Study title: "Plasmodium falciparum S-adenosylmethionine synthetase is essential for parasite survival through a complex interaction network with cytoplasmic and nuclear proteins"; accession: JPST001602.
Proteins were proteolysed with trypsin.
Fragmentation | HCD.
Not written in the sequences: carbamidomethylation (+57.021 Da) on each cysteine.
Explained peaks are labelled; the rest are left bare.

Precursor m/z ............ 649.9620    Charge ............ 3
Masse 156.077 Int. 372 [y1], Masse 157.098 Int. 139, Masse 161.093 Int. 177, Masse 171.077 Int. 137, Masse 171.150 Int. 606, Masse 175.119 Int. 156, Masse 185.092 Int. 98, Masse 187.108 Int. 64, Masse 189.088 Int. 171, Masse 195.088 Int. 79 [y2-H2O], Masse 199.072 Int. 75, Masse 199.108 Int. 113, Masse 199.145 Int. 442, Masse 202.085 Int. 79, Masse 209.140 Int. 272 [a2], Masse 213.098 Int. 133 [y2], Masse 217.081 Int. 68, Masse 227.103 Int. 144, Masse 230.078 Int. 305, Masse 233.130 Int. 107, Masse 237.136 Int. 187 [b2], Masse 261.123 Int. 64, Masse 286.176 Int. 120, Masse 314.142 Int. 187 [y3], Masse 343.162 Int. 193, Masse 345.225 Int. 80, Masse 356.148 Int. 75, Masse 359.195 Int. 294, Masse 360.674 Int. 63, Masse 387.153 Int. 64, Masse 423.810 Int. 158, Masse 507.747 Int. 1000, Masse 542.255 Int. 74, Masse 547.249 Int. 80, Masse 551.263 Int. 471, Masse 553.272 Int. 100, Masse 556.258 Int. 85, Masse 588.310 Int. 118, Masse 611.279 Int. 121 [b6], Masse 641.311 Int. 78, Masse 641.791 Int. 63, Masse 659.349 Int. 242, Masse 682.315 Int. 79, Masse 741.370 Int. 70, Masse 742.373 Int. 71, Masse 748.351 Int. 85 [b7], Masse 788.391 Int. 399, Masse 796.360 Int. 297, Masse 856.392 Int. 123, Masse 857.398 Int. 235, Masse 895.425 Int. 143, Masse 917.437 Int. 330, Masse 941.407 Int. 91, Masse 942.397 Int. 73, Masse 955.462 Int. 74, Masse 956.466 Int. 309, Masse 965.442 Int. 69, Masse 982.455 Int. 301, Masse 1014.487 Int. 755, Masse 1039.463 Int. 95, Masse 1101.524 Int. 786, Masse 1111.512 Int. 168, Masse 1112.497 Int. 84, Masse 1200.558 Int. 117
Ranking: {"HVTTDGHPYYYNSVTGH": "70%"}
Observed mass: 1946.864 Da